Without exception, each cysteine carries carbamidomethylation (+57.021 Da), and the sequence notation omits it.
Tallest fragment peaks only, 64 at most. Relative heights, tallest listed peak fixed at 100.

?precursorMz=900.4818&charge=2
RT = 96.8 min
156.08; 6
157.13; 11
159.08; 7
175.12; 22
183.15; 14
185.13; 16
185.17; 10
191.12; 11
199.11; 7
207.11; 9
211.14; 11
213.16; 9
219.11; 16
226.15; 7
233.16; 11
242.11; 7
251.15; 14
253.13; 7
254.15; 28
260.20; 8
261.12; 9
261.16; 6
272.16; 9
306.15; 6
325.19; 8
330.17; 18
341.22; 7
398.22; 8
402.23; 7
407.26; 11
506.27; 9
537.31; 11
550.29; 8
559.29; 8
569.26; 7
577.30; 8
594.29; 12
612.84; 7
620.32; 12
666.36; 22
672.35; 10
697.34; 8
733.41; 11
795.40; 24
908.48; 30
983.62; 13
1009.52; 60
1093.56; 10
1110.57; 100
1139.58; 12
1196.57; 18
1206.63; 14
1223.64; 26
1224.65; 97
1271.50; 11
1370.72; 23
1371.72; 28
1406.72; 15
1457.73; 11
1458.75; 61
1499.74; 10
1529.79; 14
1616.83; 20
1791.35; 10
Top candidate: ALSASFLTTLEEAYKR (99%)
Molecular formula: C81H130N20O26 | Monoisotopic mass: 1798.9465 Da | Intensity explained: 46% | Cleavages seen: 11 of 15 | Source protein: NADH dehydrogenase [ubiquinone] 1 alpha subcomplex subunit 10, mitochondrial (g.27395, A0A1B6FVR3) | Protein positions: 260-275 | Measured neutral mass: 1798.949 Da | Order not fixed by the main ion series: A1-L2, A4-S5, A13-K15
Fragment annotation:
- y9, 1110.57
- y8, 1009.52
- y7, 908.48
- y11 M+1, 1371.72
- b3-H2O, 254.15
- y10, 1223.64
- y6, 795.40
- y11, 1370.72
- y1, 175.12
- y5, 666.36
- b2, 185.13
- y10-NH3, 1206.63
- y4, 537.31
- FL-CO internal, 233.16
- a2, 157.13
- y9-NH3, 1093.56
- b3, 272.16
- b4-H2O, 325.19
- b6, 577.30
- b6-H2O, 559.29
- SA internal, 159.08
- FL internal, 261.16
- ASF internal, 306.15

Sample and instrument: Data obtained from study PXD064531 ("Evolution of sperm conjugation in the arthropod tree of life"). The sample: organism: Cuerna striata; material: spermatostyles (pooled from several males); extract: SDS-PAGE gel slice, in-gel tryptic digest; fraction: gel slice 2. Protease: trypsin. Acquisition was done on Orbitrap Fusion Lumos.